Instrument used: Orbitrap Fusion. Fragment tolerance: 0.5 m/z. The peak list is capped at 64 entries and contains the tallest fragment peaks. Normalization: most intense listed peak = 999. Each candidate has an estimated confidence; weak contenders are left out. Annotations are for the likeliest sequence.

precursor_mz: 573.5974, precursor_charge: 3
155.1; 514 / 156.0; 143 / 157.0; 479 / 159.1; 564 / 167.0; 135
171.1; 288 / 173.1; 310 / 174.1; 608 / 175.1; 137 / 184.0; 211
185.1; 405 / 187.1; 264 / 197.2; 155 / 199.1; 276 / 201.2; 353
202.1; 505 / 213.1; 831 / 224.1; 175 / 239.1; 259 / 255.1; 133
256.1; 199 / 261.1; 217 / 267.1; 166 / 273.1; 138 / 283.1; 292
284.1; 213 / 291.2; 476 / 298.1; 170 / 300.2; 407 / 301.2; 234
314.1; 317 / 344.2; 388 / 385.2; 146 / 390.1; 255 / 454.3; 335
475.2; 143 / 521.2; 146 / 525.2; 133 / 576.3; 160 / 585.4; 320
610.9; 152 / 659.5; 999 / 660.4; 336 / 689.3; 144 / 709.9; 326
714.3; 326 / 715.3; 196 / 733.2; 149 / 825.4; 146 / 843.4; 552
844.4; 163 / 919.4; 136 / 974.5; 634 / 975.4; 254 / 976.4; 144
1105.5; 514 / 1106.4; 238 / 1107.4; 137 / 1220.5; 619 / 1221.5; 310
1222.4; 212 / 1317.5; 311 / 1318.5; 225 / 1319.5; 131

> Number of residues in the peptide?
The peptide is 14 residues long.

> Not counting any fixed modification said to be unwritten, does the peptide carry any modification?
Yes, a heavy SILAC label on K13 and a heavy SILAC label on K14.

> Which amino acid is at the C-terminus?
Residue: lysine (K).

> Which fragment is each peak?
y1 155.1
y2 291.2
y3 454.3
y4 585.4
y5 714.3
y6 843.4
y7 974.5
y8 1105.5
y9 1220.5
y9++ 610.9
y10 1317.5
y10++ 659.5
y11++ 709.9
b2 202.1
y6-H2O 825.4
b2-H2O 184.0
b2-NH3 185.1
b3-H2O 283.1
b4-NH3 385.2
a2 174.1
a3 273.1
y5 iso1 715.3
y6 iso1 844.4
y7 iso1 975.4
y8 iso1 1106.4
y9 iso1 1221.5
y10 iso1 1318.5

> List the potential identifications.
NSVTPDMMEEMYK(+8)K(+8)
Est. probability: 0.99

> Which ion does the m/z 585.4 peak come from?
m/z 585.4 = y4; the last 4 residues (MYKK), charge 1+.